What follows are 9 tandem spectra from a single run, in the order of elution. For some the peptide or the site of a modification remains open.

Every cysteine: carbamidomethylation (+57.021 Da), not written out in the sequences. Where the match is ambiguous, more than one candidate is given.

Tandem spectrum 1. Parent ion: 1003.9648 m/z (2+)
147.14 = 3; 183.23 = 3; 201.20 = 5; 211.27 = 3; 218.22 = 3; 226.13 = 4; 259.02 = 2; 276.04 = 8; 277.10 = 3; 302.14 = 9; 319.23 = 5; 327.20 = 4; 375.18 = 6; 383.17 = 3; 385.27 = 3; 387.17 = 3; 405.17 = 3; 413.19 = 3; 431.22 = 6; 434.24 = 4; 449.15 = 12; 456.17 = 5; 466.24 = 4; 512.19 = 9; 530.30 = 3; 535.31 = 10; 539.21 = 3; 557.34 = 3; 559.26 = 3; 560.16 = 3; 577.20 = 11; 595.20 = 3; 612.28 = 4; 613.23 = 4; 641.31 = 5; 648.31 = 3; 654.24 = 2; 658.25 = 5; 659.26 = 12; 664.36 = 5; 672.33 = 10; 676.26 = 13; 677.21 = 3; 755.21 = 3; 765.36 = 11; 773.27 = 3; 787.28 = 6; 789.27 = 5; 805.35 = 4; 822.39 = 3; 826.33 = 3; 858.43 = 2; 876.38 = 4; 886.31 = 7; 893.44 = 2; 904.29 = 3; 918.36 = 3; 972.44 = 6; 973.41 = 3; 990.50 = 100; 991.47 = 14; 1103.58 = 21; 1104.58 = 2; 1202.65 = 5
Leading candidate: EVN[Deamidated]GEM[Oxidation]QVIPQTETDTAK [probable, 95%]
Assigned peaks: 147.14 [y1] | 218.22 [y2] | 319.23 [y3] | 434.24 [y4] | 535.31 [y5] | 664.36 [y6] | 765.36 [y7] | 893.44 [y8] | 990.50 [y9] | 1103.58 [y10] | 1202.65 [y11] | 530.30 [b5] | 805.35 [b7] | 302.14 [y3-NH3] | 972.44 [y9-H2O] | 211.27 [b2-H2O] | 327.20 [b3-NH3] | 383.17 [b4-H2O] | 512.19 [b5-H2O] | 659.26 [b6-H2O] | 787.28 [b7-H2O] | 886.31 [b8-H2O] | 991.47 [y9 M+1] | 1104.58 [y10 M+1]

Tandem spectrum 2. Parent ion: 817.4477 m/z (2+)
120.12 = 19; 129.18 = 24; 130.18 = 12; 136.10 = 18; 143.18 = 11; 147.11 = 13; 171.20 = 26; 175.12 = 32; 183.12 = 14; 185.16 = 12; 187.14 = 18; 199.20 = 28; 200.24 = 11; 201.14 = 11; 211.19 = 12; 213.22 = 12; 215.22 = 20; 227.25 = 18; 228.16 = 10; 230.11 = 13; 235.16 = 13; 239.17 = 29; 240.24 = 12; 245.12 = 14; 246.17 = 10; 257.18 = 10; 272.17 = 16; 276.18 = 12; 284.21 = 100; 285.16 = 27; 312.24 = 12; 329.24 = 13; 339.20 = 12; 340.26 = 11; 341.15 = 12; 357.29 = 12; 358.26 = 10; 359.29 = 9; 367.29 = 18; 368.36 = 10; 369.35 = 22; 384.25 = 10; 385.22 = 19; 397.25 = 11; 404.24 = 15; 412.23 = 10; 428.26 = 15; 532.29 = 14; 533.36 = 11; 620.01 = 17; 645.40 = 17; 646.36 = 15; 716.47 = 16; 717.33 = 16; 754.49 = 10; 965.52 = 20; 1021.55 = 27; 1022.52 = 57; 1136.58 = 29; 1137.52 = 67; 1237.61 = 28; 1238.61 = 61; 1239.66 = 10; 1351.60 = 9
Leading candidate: IGIITNGFTALQ[Deamidated]QTR [possible, 50%]; or IGIITN[Deamidated]GFTALQQTR [unlikely, 35%]; or IGIITNGFTALQQ[Deamidated]TR [unlikely, 5%]
Assigned peaks (first sequence): 175.12 [y1] | 276.18 [y2] | 404.24 [y3] | 646.36 [y5] | 717.33 [y6] | 965.52 [y8] | 1022.52 [y9] | 1136.58 [y10] | 1237.61 [y11] | 171.20 [b2] | 284.21 [b3] | 397.25 [b4] | 143.18 [a2] | 369.35 [a4] | 120.12 [imm. F]

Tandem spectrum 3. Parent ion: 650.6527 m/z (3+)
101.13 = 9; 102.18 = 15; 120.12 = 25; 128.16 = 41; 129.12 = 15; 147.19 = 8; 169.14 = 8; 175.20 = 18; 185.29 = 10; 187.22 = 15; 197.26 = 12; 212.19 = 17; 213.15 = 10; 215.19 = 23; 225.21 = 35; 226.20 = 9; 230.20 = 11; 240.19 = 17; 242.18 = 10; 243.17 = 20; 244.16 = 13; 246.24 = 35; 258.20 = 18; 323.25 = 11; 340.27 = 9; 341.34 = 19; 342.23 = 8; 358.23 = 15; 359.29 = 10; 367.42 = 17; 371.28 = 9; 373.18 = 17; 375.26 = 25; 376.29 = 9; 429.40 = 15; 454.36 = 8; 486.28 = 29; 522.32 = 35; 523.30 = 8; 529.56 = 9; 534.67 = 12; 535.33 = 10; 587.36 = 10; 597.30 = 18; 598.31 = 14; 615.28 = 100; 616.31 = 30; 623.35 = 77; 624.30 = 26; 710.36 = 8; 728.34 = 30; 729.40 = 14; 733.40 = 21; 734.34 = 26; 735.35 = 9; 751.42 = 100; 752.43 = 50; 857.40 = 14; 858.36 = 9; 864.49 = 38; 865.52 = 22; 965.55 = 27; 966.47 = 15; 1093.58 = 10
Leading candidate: [Acetyl]-LSDQEIEQTLQTFEAR [probable, 85%]
Assigned peaks: 175.20 [y1] | 246.24 [y2] | 375.26 [y3] | 522.32 [y4] | 623.35 [y5] | 751.42 [y6] | 864.49 [y7] | 965.55 [y8] | 1093.58 [y9] | 243.17 [b2] | 358.23 [b3] | 486.28 [b4] | 615.28 [b5] | 728.34 [b6] | 857.40 [b7] | 734.34 [y6-NH3] | 225.21 [b2-H2O] | 340.27 [b3-H2O] | 597.30 [b5-H2O] | 710.36 [b6-H2O] | 128.16 [a1] | 215.19 [a2] | 587.36 [a5] | 120.12 [imm. F] | 376.29 [y3 M+1] | 523.30 [y4 M+1] | 616.31 [b5 M+1] | 624.30 [y5 M+1] | 729.40 [b6 M+1] | 735.35 [y6-NH3 M+1] | 752.43 [y6 M+1] | 858.36 [b7 M+1] | 865.52 [y7 M+1] | 966.47 [y8 M+1]

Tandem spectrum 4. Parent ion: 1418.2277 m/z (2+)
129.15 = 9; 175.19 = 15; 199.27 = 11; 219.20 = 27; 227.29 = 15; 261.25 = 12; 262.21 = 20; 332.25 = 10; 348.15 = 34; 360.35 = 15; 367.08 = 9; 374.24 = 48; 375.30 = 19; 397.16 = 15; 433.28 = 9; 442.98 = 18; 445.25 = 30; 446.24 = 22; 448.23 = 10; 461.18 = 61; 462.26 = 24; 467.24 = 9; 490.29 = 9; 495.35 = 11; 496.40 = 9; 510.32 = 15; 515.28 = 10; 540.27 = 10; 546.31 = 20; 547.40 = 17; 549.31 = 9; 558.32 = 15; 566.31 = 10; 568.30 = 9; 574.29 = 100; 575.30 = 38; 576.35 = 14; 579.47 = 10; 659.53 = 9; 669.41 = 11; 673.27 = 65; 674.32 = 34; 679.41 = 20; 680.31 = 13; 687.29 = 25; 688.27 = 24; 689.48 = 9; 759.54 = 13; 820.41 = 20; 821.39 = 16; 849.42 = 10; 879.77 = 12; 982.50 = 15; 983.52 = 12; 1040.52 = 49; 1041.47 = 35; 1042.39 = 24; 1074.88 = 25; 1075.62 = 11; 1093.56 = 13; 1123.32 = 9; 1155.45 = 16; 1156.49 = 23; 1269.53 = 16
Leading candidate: IIM[Oxidation]AEIPSPLGNITVIN[Deamidated]GYFPQGESR isolated at M+2 [probable, 90%]
Assigned peaks: 175.19 [y1] | 262.21 [y2] | 448.23 [y4] | 673.27 [y6] | 820.41 [y7] | 983.52 [y8] | 1040.52 [y9] | 1155.45 [y10] | 227.29 [b2] | 374.24 [b3] | 445.25 [b4] | 574.29 [b5] | 687.29 [b6] | 558.32 [y5-H2O] | 669.41 [b6-H2O] | 199.27 [a2] | 546.31 [a5] | 575.30 [b5 M+1] | 674.32 [y6 M+1] | 1041.47 [y9 M+1]

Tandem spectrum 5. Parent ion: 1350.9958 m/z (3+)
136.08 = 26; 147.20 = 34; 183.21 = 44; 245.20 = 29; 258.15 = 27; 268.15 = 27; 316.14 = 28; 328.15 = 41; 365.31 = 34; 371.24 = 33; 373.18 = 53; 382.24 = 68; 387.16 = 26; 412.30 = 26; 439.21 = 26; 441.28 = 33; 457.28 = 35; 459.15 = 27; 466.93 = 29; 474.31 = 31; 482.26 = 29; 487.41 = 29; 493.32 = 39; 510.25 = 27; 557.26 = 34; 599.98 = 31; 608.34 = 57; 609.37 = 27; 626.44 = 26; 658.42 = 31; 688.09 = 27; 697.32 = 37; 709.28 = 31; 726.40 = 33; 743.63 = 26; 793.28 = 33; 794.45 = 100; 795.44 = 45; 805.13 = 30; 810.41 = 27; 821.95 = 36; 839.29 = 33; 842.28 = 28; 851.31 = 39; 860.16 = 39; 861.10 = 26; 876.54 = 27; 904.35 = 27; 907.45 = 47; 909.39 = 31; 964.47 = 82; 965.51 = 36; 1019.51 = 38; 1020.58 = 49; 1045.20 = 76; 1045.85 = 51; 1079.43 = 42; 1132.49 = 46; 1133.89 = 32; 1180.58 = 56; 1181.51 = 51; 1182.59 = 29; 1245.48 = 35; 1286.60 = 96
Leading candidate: TRDPSTM[Oxidation]VDLLQEDTLEPLGNWELVTDGLSVDQFAK isolated at M+2 [confident, 98%]
Assigned peaks: 147.20 [y1] | 365.31 [y3] | 183.21 [y3(2+)] | 493.32 [y4] | 608.34 [y5] | 794.45 [y7] | 907.45 [y8] | 964.47 [y9] | 1079.43 [y10] | 1180.58 [y11] | 1045.20 [y19(2+)] | 258.15 [b2] | 373.18 [b3] | 557.26 [b5] | 658.42 [b6] | 904.35 [b8] | 1019.51 [b9] | 510.25 [b9(2+)] | 1132.49 [b10] | 1245.48 [b11] | 860.16 [b15(2+)] | 609.37 [y5 M+1] | 795.44 [y7 M+1] | 965.51 [y9 M+1] | 1181.51 [y11 M+1]

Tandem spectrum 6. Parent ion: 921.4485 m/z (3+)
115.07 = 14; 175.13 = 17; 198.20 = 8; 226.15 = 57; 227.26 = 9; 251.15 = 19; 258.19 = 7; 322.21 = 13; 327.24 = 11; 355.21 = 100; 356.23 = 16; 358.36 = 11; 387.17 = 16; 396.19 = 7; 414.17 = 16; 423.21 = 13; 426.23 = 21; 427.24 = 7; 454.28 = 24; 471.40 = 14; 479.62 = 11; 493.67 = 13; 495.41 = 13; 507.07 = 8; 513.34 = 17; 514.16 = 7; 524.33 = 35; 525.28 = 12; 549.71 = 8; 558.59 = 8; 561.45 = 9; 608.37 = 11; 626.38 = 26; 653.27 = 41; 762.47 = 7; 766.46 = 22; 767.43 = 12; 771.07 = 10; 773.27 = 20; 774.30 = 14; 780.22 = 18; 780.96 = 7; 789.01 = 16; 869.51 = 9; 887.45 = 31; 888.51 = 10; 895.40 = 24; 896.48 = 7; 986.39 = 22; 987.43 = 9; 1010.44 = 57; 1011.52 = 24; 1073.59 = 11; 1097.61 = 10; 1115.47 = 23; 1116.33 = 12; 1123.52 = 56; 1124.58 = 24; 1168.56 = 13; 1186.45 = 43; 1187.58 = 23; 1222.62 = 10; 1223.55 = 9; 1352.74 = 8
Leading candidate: [Acetyl]-AHYVLM[Oxidation]NVEAPQEVIDELETTFR [likely, 80%]
Assigned peaks: 175.13 [y1] | 322.21 [y2] | 423.21 [y3] | 524.33 [y4] | 653.27 [y5] | 327.24 [y5(2+)] | 766.46 [y6] | 895.40 [y7] | 1010.44 [y8] | 1123.52 [y9] | 1222.62 [y10] | 789.01 [y13(2+)] | 251.15 [b2] | 414.17 [b3] | 513.34 [b4] | 626.38 [b5] | 773.27 [b6] | 387.17 [b6(2+)] | 887.45 [b7] | 986.39 [b8] | 493.67 [b8(2+)] | 1115.47 [b9] | 558.59 [b9(2+)] | 1186.45 [b10] | 771.07 [b13(2+)] | 507.07 [y4-NH3] | 396.19 [b3-H2O] | 608.37 [b5-H2O] | 869.51 [b7-H2O] | 1097.61 [b9-H2O] | 1168.56 [b10-H2O] | 514.16 [b4 M+1] | 525.28 [y4 M+1] | 767.43 [y6 M+1] | 888.51 [b7 M+1] | 896.48 [y7 M+1] | 987.43 [b8 M+1] | 1011.52 [y8 M+1] | 1116.33 [b9 M+1] | 1124.58 [y9 M+1] | 1187.58 [b10 M+1] | 1223.55 [y10 M+1]

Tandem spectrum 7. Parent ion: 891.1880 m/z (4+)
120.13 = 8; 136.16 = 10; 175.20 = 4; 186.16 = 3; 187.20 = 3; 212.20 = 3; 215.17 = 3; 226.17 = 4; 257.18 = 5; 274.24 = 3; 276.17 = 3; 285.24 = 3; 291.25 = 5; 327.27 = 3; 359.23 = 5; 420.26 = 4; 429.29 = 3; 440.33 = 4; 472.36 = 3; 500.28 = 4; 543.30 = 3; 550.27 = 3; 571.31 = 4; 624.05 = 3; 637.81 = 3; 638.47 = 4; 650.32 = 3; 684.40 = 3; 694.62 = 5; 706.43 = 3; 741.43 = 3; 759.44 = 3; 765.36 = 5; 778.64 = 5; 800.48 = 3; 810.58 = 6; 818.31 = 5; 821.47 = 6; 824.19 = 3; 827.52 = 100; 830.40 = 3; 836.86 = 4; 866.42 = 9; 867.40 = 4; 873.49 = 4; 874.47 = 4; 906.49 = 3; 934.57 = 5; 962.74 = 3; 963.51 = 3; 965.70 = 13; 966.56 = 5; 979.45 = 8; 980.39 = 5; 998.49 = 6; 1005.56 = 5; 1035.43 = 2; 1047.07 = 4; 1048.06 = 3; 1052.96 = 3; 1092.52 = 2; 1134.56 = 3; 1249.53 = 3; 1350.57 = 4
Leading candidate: TPGAIMLGGGNPAHIPAMQDYFQTLLTDMVESGK isolated at M+1 [confident, 98%]
Assigned peaks: 291.25 [y3] | 420.26 [y4] | 650.32 [y6] | 765.36 [y7] | 866.42 [y8] | 979.45 [y9] | 1092.52 [y10] | 327.27 [b4] | 440.33 [b5] | 571.31 [b6] | 684.40 [b7] | 741.43 [b8] | 637.81 [b14(2+)] | 778.64 [b17(2+)] | 965.70 [b20(2+)] | 1047.07 [b21(2+)] | 186.16 [y2-H2O] | 543.30 [a6] | 827.52 [a10] | 120.13 [imm. F] | 136.16 [imm. Y] | 867.40 [y8 M+1] | 980.39 [y9 M+1]

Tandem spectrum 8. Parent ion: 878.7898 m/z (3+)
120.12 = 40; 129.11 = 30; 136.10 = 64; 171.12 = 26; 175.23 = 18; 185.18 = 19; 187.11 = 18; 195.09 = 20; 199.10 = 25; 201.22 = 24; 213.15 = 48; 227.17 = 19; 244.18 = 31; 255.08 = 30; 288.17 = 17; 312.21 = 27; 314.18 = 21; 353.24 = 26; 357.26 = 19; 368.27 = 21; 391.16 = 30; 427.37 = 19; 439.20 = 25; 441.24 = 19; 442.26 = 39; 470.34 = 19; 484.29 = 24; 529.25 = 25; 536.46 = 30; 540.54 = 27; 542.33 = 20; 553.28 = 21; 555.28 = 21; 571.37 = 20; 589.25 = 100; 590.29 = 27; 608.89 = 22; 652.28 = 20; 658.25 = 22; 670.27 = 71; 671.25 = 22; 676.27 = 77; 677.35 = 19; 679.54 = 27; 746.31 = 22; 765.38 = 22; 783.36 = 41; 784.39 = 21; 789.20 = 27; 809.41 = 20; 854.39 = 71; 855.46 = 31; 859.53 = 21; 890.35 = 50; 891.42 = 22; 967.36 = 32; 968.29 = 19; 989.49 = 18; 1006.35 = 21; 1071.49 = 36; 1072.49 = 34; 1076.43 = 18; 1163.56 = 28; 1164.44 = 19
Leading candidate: [Carbamyl]-LGVENDIALLNYLSSVTLSPTDKE [possible, 60%]
Assigned peaks: 391.16 [y3] | 589.25 [y5] | 676.27 [y6] | 989.49 [y9] | 1076.43 [y10] | 1163.56 [y11] | 442.26 [b4] | 658.25 [y6-H2O] | 129.11 [a1] | 890.35 [y8 or y16(2+)] | 136.10 [imm. Y] | 590.29 [y5 M+1] | 677.35 [y6 M+1] | 1164.44 [y11 M+1]

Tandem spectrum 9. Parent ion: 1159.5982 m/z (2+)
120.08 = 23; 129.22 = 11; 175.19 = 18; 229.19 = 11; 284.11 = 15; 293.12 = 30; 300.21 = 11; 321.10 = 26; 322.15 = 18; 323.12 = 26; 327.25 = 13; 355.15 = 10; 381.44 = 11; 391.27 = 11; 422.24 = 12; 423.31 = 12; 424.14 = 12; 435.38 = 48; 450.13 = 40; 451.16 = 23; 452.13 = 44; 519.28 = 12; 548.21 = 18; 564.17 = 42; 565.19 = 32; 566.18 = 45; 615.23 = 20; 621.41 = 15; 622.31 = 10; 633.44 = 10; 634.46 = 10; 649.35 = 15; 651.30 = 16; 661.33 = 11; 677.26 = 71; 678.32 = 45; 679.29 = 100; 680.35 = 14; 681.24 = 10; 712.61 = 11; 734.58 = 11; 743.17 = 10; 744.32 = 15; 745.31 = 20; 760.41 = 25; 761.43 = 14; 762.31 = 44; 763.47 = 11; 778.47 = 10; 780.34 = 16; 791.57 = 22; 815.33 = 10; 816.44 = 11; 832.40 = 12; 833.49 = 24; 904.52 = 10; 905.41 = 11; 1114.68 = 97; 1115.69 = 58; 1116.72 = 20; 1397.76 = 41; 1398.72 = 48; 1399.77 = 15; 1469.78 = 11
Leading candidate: [Carbamyl]-MFENITAAPADPILGLADLFR [likely, 70%]
Assigned peaks: 435.38 [y3] | 621.41 [y5] | 734.58 [y6] | 791.57 [y7] | 904.52 [y8] | 1114.68 [y10] | 1397.76 [y13] | 451.16 [b3] | 548.21 [b4-NH3] | 661.33 [b5-NH3] | 762.31 [b6-NH3] | 832.40 [b7-H2O] | 833.49 [b7-NH3] | 423.31 [a3] | 175.19 [y1 or b1] | 322.15 [b2 or y2] | 120.08 [imm. F] | 763.47 [b6-NH3 M+1] | 1115.69 [y10 M+1]

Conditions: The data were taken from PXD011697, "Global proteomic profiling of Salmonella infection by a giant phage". Derived from Salmonella phage SPN3US. Recorded for this sample: material: cells; medium: M9CA medium with glucose. Proteins were subjected to digestion with trypsin. Mass spectrometer used: Orbitrap Fusion Lumos. Fragment m/z values are accurate only to about 0.5.